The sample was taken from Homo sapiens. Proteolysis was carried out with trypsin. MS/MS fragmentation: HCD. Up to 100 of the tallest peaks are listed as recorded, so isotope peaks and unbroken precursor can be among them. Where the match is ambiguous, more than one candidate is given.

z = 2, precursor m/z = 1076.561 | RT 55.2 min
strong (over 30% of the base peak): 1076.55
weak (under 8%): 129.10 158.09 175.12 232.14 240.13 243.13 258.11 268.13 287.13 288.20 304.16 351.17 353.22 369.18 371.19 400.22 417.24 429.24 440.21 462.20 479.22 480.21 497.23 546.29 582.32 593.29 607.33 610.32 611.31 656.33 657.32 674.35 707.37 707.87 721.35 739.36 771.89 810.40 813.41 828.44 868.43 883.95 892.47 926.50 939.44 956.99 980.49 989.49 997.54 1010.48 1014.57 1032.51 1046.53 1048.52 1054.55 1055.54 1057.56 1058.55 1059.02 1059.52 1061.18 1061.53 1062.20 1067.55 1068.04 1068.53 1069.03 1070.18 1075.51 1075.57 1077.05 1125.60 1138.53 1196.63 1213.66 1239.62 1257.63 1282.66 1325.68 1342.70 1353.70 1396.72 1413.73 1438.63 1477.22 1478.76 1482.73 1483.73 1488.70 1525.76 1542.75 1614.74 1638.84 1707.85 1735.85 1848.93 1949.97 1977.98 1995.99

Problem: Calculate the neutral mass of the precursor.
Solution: Evaluating 2 × (m/z − 1.00728) gives 2151.107 Da.

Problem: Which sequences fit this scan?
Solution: [-17.0265]-QKEQLEAEAQALRQELER (confidence 0.99)

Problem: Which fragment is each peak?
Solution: 158.09 y1-17, 175.12 y1, 240.13 b2, 243.13 internal-LE, 258.11 internal-EQ, 287.13 y2-17, 304.16 y2, 351.17 b3-18, 369.18 b3, 371.19 internal-EQL, 400.22 y3-17, 417.24 y3, 479.22 b4-18, 480.21 b4-17, 497.23 b4, 546.29 y4, 582.32 a5, 593.29 b5-17, 607.33 y10^2, 610.32 b5, 656.33 y5-18, 657.32 y5-17, 674.35 y5, 707.37 y12^2, 707.87 y12^2 iso1, 721.35 b6-18, 739.36 b6, 771.89 y13^2, 810.40 b7, 813.41 y6-17, 828.44 y14^2, 868.43 b15^2, 883.95 y15-17^2, 892.47 y15^2, 926.50 y7-17, 939.44 b8, 956.99 y16^2, 980.49 b17-18^2, 989.49 b17^2, 997.54 y8-17, 1010.48 b9, 1014.57 y8, 1067.55 precursor-18^2, 1068.04 precursor-17^2, 1068.53 precursor-17^2 iso1, 1069.03 precursor-17^2 iso2, 1076.55 precursor^2, 1077.05 precursor^2 iso1, 1125.60 y9-17, 1138.53 b10, 1196.63 y10-17, 1213.66 y10, 1325.68 y11-17, 1342.70 y11, 1396.72 y12-17, 1413.73 y12, 1478.76 b13, 1525.76 y13-17, 1638.84 y14-17, 1707.85 a15, 1735.85 b15, 1848.93 b16, 1977.98 b17

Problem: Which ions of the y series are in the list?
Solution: y1, y2, y3, y4, y5, y8, y10, y11, y12, y13, y14, y15 and y16.